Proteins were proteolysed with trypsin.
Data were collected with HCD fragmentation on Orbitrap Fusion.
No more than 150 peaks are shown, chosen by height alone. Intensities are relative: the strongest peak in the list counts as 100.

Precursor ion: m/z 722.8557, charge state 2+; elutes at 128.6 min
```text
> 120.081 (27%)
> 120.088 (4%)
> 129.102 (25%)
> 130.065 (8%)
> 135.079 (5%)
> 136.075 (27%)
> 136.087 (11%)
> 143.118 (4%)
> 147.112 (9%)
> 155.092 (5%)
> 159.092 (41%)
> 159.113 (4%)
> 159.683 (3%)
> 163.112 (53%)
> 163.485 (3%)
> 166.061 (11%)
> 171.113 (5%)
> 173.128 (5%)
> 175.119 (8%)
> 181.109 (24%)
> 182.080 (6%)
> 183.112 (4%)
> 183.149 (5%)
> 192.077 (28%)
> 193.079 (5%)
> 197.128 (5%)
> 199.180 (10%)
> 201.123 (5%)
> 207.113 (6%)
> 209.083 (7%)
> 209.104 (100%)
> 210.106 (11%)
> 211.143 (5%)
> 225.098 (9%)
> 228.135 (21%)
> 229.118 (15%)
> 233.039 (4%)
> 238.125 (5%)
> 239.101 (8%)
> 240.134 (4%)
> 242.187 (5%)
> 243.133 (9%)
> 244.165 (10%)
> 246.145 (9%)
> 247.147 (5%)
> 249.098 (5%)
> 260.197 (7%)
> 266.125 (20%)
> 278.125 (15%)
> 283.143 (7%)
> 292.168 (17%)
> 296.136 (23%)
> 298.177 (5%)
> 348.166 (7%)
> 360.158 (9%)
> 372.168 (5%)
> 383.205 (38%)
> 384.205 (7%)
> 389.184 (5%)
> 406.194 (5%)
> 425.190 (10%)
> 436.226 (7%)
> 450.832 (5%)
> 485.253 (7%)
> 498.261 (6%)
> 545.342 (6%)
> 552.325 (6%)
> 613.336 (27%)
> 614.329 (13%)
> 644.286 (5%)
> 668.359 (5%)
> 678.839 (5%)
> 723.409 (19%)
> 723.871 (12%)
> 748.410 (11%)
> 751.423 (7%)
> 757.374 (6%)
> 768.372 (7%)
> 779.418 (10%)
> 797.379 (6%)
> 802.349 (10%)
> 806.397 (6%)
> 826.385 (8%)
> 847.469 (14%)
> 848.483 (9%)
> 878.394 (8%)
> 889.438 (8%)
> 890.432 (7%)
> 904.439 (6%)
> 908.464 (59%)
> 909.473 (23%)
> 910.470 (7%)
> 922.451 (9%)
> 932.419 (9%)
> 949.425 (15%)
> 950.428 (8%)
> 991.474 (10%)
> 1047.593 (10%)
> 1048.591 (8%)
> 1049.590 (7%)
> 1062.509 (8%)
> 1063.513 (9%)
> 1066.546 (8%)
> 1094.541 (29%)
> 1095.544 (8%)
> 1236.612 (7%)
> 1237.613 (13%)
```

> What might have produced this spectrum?
AHSFLMDFIHQV
Probability correct: 0.99
Close rivals: none close

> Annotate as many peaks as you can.
120.081,imm F
181.109,a2+
209.104,b2+
210.106,b2+ M+1
228.135,y2-H2O+
229.118,y2-NH3+
246.145,y2+
278.125,b3-H2O+
296.136,b3+
360.158,int. LMD
372.168,int. HSF
383.205,y3+
384.205,y3+ M+1
425.190,b4-H2O+
485.253,int. HSFL
802.349,b7+
949.425,b8+
950.428,b8+ M+1
1062.509,b9+
1063.513,b9+ M+1
1236.612,y10+

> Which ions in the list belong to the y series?
y2, y3 and y10.

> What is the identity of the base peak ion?
m/z 209.104 is b2+: the first 2 residues (AH), charge 1+.

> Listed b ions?
b2, b3, b7, b8 and b9.

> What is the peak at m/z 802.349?
Ion b7+ is the peak at m/z 802.349: the first 7 residues (AHSFLMD), charge 1+.